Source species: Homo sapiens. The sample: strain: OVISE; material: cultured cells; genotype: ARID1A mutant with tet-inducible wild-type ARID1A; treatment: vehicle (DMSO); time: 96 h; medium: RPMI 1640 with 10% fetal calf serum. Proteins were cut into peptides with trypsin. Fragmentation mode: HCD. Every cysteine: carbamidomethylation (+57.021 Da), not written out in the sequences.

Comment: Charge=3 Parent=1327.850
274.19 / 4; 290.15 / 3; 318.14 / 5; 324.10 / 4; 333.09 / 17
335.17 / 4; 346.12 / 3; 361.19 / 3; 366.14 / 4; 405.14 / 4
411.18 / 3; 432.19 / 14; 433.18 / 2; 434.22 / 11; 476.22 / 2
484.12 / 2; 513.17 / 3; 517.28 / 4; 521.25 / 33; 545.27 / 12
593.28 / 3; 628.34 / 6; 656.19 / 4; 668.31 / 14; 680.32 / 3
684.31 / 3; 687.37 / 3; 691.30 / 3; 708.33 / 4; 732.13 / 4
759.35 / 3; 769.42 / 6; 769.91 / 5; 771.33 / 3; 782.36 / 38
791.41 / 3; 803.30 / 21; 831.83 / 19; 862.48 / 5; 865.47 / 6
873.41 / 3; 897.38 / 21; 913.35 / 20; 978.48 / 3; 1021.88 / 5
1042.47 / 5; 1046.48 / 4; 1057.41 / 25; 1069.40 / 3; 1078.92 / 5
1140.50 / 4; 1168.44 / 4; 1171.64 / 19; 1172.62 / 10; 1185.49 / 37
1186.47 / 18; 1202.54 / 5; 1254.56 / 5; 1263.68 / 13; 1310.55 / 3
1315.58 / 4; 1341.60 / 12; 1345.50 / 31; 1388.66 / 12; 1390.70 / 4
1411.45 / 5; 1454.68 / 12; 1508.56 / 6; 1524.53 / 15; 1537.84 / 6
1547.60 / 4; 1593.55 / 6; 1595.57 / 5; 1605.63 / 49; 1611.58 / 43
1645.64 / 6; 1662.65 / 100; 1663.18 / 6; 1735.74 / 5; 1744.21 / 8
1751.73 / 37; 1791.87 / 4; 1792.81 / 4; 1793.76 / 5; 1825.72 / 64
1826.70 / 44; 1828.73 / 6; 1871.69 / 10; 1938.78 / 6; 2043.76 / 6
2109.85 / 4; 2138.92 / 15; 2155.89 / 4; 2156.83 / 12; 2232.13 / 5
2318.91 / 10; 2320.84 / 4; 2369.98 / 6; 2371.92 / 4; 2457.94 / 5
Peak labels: 274.19 -> y2; 434.22 -> y3; 521.25 -> y4; 668.31 -> y5; 782.36 -> y6; 897.38 -> y7; 1057.41 -> y8; 1185.49 -> y9; 1345.50 -> y10; 1508.56 -> y11; 1605.63 -> y12; 803.30 -> y12^2; 1662.65 -> y13; 831.83 -> y13^2; 1825.72 -> y14; 913.35 -> y14^2; 1938.78 -> y15; 2109.85 -> y17; 2369.98 -> y19; 1663.18 -> y27^2; 333.09 -> b3; 656.19 -> b5; 1411.45 -> b11; 1524.53 -> b12; 1611.58 -> b13; 1871.69 -> b15; 1021.88 -> b17^2; 2318.91 -> b19; 1168.44 -> y9-NH3; 1645.64 -> y13-NH3; 1593.55 -> b13-H2O; 318.14 -> int. PYG; 324.10 -> int. CY; 346.12 -> int. CGQ; 411.18 -> int. ICH; 432.19 -> int. PYGN; 545.27 -> int. PYGNI; 708.33 -> int. PYGNIY
Best match: GDCYCGQCICHLSPYGNIYGPYCQCDNFSCVR via the M+1 peak 0.90
PTMs: only the fixed ones
Formula: C165H238N48O54S7
Share of listed intensity explained: 62%
Source protein: Integrin beta-6 (ITGB6, P18564)
Taxon: Homo sapiens
Measured neutral mass: 3980.528 Da (M+1 peak)
Stretches of unproven order: G1-C3, Y4-C5, G6-H11, P14-Y15, G16-N17, V31-R32